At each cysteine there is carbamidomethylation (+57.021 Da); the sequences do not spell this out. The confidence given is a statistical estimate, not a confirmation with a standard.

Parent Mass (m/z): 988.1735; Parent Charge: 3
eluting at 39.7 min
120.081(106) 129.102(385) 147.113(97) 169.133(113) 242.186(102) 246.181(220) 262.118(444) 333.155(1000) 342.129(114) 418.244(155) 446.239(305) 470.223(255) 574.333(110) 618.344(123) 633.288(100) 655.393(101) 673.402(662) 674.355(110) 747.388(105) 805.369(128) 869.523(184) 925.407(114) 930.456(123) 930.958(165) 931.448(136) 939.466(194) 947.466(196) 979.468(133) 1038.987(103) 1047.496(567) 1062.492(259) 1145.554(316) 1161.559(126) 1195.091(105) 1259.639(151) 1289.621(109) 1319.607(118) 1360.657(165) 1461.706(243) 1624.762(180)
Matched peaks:
y1 +K: 147.113
y2 +V: 246.181
y5 +KED: 618.344
y6 +E: 747.388
y8 +AE: 947.466
y9 +D: 1062.492
y10 +V: 1161.559
y11 +Q: 1289.621
y12 +A: 1360.657
y13 +T: 1461.706
y14 +Y: 1624.762
y18^2+: 1047.496
y20^2+ +PV: 1145.554
y21^2+ +V: 1195.091
b2 +FN: 262.118
b3 +A: 333.155
b4 +L: 446.239
b5 +K: 574.333
b6 +V: 673.402
b8 +PV: 869.523
y1-H2O: 129.102
y18-NH3^2+: 1038.987
b6-H2O: 655.393
a4: 418.244
internal LK: 242.186
internal PED: 342.129
internal PEDK: 470.223
internal PEDKY: 633.288
Imm-F: 120.081
Likeliest peptide: FNALKVPVPEDKYTAQVDAEEKEDVK
Probability correct: 99%
Precursor mass error: +0.5 ppm
Intensity explained: 82%
Bonds covered: 17 of 25
Protein: ATP synthase peripheral stalk subunit d, mitochondrial (ATP5PD, O75947)
Protein positions: 74-99
Protein's organism: Homo sapiens
Measured neutral mass: 2961.499 Da
Order taken from the database: F1-N2, P7-V8, P9-K12, A19-E20, K22-D24

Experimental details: The sample was prepared from Homo sapiens. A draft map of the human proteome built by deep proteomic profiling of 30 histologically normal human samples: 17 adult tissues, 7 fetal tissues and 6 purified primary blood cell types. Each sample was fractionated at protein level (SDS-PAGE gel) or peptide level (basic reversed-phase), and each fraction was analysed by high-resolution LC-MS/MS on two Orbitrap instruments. The protease here was trypsin. Frag. method: HCD.